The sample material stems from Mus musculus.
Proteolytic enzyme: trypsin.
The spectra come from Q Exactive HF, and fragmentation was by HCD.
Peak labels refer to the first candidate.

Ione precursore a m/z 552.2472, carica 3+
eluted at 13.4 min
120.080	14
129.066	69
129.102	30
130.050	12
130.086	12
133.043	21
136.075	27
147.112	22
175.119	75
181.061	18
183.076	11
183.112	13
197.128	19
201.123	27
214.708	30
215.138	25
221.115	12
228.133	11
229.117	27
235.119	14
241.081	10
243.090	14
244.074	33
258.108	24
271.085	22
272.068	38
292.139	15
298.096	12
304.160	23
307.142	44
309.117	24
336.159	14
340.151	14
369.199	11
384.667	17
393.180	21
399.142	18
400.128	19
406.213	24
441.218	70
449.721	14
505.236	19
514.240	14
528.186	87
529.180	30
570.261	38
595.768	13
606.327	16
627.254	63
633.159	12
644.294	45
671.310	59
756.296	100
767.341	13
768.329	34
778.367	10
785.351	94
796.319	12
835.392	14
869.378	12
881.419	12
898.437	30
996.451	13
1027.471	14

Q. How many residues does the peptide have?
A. Peptide length = 13 residues.

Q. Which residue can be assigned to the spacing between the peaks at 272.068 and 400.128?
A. The gap is 128.060, which matches glutamine (Q), residue mass 128.059.

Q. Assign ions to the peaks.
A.
y1 +R 175.119
y2 +E 304.160
y3 +H 441.218
y3 2+ 221.115
y4 +E 570.261
y5 +T 671.310
y5 2+ 336.159
y6 +N 785.351
y6 2+ 393.180
y7 +I 898.437
y7 2+ 449.721
y8 +E 1027.471
y8 2+ 514.240
b2 +(pyro)-QC(cam) 272.068
b3 +Q 400.128
y6-H2O 767.341
y6-NH3 768.329
y6-NH3 2+ 384.667
y7-NH3 881.419
y8-H2O 2+ 505.236
a2 244.074
int EV-CO 201.123
int IN 228.133
int EV 229.117
int QE 258.108
imm. C(cam) 133.043

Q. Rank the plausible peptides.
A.
1) (pyro)-QC(cam)QEVEINTEHER, good, 90%

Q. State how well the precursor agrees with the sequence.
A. The computed m/z is 552.2424; the error is therefore +8.7 ppm.

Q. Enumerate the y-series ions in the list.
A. y1, y2, y3, y4, y5, y6, y7 and y8.